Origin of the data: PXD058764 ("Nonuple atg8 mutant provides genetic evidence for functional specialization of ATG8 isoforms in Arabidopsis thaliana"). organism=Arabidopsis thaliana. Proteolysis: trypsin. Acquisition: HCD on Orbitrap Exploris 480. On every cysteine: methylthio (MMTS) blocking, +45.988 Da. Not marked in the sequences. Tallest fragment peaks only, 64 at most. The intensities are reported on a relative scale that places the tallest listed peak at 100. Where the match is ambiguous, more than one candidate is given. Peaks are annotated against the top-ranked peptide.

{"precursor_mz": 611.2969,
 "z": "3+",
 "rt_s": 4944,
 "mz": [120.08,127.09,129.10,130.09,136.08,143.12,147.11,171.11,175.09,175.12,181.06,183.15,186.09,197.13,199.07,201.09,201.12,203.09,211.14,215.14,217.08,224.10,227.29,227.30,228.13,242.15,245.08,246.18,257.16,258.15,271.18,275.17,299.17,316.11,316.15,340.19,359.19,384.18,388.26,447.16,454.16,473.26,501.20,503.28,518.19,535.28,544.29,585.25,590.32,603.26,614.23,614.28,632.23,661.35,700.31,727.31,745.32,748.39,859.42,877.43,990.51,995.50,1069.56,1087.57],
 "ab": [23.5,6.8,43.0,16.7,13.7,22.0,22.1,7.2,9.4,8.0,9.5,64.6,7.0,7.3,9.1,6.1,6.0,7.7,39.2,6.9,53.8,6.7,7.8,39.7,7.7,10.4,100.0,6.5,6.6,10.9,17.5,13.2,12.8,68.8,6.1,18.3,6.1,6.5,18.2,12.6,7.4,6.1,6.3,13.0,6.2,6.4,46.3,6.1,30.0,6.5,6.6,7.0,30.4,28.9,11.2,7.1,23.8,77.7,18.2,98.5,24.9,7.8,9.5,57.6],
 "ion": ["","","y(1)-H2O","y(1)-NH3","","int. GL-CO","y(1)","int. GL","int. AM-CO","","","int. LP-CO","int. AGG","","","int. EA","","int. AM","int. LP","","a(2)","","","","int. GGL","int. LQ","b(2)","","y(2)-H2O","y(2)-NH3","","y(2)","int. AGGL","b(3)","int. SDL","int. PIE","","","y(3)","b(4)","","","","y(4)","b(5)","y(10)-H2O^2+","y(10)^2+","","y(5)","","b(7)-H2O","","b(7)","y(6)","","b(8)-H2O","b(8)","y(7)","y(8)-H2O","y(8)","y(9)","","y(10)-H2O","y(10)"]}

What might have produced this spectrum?
  DEAMAGGLPIESASDLQK 99%

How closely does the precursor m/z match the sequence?
Theoretical m/z 611.2963; mass error +1.1 ppm.

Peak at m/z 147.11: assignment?
The ion y(1) accounts for m/z 147.11: the last residue (K), charge 1+.

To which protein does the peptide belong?
(thale cress) hypothetical protein (AT9943_LOCUS3133, A0A7G2E0N8), residues 244 to 261; it is shared, with other genes numbering 4.